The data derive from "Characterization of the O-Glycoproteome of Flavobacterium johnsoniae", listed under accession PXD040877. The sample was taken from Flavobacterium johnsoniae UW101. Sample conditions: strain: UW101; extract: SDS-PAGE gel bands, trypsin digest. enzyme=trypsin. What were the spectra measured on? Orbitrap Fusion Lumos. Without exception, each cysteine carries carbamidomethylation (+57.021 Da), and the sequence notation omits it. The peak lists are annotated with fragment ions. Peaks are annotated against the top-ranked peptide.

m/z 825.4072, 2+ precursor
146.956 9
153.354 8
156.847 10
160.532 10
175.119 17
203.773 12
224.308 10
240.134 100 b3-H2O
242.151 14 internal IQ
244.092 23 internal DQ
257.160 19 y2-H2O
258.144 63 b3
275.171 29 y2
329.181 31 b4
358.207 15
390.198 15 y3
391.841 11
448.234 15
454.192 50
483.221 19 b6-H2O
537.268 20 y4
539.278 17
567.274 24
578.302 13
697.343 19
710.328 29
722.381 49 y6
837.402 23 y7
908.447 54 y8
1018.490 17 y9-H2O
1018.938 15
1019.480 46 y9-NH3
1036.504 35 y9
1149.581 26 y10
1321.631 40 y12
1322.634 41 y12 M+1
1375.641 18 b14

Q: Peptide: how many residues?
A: Number of residues: 16.

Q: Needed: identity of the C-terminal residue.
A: Residue: lysine (K).

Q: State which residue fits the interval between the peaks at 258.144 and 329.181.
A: For a gap of 71.037, the match is alanine (A), with residue mass 71.037.

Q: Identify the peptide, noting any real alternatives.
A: GSLAGDIQAN[Deamidated]GKFDQK [secure]

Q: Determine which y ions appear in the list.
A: y2, y3, y4, y6, y7, y8, y9, y10 and y12.

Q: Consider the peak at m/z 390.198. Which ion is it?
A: That's y3 at m/z 390.198, in other words the last 3 residues (DQK), charge 1+.

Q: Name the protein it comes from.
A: AsmA family protein (Fjoh_1548, A5FJN3), residues 417 to 432.